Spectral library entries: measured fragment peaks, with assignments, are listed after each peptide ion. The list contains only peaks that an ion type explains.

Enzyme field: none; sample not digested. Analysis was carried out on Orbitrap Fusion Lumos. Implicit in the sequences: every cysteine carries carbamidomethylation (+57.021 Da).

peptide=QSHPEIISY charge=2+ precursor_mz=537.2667
101.071	33	a1
110.071	47	imm(H)
136.075	306	imm(Y)
173.128	170	internal IS-28
182.081	807	y1
201.123	100	internal IS
227.102	38	internal PE
235.118	29	internal HP
243.133	45	internal EI
251.102	85	y2-18
269.112	890	y2
290.129	27	b5^2+
335.145	140	b3-18
336.129	43	b3-17
340.185	99	internal PEI
353.156	286	b3
453.269	46	internal PEII
477.242	42	internal HPEI
540.302	27	internal PEIIS
561.240	80	b5-18
562.223	132	b5-17
579.250	273	b5
664.339	237	a6
674.323	231	b6-18
675.308	271	b6-17
692.334	999	b6
777.424	193	a7
787.407	153	b7-18
788.396	159	b7-17
805.418	644	b7
874.437	394	b8-18
892.450	200	b8
Confidence in the match: secure

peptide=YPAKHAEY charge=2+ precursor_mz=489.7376
136.075	340	imm(Y)
141.102	13	internal PA-28
169.097	14	internal PA
182.081	60	y1
200.139	10	internal AK
201.086	20	internal AE
209.103	28	internal HA
233.128	50	a2
261.122	28	b2
293.112	59	y2-18
297.191	29	internal PAK
337.197	14	internal AKH
338.145	14	internal HAE
408.232	25	internal AKHA
434.249	16	internal PAKH
501.208	11	y4-18
505.286	70	internal PAKHA
519.218	95	y4
579.302	27	b5-18
634.329	275	internal PAKHAE
647.313	71	y5
668.349	48	b6
700.338	13	y6-18
718.350	200	y6
769.401	65	a7
780.371	18	b7-17
797.392	170	b7
815.402	999	y7
978.464	118	p
Confidence in the match: secure